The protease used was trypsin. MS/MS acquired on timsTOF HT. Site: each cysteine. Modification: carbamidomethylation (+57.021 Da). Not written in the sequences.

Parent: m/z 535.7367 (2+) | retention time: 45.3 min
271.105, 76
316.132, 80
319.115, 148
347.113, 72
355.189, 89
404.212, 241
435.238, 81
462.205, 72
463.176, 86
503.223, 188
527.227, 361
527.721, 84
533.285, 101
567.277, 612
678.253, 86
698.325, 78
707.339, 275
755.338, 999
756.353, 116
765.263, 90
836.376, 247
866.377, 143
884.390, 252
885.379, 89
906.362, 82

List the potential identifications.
{"WEGMYDAAK": 0.99}

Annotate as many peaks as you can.
755.338 -> y7; 567.277 -> y5; 527.227 -> p-NH3++; 884.390 -> y8; 404.212 -> y4; 866.377 -> y8-H2O; 906.362 -> b8-H2O; 316.132 -> b2; 698.325 -> y6